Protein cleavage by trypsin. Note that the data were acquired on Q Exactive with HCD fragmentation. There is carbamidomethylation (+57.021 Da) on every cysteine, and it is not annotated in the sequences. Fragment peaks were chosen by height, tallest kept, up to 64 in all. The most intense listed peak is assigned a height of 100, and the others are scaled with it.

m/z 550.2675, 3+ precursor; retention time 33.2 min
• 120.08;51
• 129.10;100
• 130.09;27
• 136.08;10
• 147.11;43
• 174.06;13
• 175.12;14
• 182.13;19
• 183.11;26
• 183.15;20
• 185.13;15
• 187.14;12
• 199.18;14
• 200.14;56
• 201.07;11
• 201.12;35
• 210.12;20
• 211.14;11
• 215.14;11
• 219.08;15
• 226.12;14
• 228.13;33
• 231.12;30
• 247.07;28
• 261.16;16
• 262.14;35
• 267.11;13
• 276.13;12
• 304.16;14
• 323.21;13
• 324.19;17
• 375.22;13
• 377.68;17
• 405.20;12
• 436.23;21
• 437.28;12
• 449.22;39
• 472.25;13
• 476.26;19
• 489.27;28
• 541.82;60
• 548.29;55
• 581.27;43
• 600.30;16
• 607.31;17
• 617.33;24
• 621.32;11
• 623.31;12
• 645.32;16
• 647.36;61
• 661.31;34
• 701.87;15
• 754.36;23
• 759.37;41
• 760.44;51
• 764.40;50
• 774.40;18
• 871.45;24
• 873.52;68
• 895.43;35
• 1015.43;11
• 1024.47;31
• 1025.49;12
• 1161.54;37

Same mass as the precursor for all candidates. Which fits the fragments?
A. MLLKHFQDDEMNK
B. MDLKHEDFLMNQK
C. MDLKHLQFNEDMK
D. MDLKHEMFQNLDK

The answer is D.

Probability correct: 99%
Matched peaks: 120.08 imm(F), 129.10 y1-H2O, 130.09 y1-NH3, 147.11 y1, 219.08 a2, 247.07 b2, 262.14 y2, 375.22 y3, 377.68 b6++, 489.27 y4, 581.27 y9++, 600.30 y5-NH3, 607.31 b5-H2O, 617.33 y5, 645.32 y10++, 701.87 y11++, 754.36 b6, 759.37 y12++, 764.40 y6, 895.43 y7, 1015.43 b8-NH3, 1161.54 y9
Likely co-fragmented peptide: QVILVVGMNK/2 at m/z 550.83, with 228.13 b2, 261.16 y2, 449.22 y4, 548.29 y5, 647.36 y6, 760.44 y7, 873.52 y8